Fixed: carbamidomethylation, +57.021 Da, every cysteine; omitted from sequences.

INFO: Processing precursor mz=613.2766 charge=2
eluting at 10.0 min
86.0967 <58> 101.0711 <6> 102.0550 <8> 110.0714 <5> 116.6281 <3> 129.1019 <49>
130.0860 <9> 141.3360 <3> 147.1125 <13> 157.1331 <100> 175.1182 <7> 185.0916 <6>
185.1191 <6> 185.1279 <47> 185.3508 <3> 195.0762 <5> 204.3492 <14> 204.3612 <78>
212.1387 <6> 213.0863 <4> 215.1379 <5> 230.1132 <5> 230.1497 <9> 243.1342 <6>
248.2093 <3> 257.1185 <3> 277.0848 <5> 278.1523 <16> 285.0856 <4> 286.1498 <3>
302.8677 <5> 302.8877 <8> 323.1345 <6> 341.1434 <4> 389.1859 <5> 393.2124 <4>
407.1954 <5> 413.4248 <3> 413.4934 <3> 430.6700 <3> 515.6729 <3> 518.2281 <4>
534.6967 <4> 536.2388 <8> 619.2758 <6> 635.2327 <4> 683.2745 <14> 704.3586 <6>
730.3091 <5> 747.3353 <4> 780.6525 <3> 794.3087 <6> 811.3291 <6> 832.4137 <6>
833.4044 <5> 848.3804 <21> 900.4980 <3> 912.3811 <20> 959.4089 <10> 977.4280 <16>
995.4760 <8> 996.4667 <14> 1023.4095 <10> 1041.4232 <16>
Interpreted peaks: 147.1125 is y1 +K, 278.1523 is y2 +M, 407.1954 is y3 +E, 536.2388 is y4 +E, 683.2745 is y5 +M[Oxidation], 811.3291 is y6 +Q, 912.3811 is y7 +T, 1041.4232 is y8 +E, 185.1279 is b2 +AL, 129.1019 is y1-H2O, 130.0860 is y1-NH3, 389.1859 is y3-H2O, 518.2281 is y4-H2O, 619.2758 is y5-CH4SO, 747.3353 is y6-CH4SO, 794.3087 is y6-NH3, 848.3804 is y7-CH4SO, 977.4280 is y8-CH4SO, 1023.4095 is y8-H2O, 157.1331 is a2, 215.1379 is int. LE-CO, 230.1132 is int. TQ, 243.1342 is int. LE, 277.0848 is int. M[Oxidation]E, 86.0967 is L/I immonium, 101.0711 is Q immonium, 102.0550 is E immonium
Assignment: ALETQM[Oxidation]EEMK [confident, 99%]
Mods: oxidation on M6
Chemical formula: C49H84N12O20S2
Calculated monoisotopic mass: 1224.5366 Da
Explained intensity: 63%
Taxon: Mus musculus
Neutral mass: 1224.539 Da
Order taken from the database: A1-L2

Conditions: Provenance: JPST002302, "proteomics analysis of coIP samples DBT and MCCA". The material is from Mus musculus. Sample conditions: treatment: IgG control pull-down. Cleaved with trypsin. The spectra come from Q Exactive, and fragmentation was by HCD.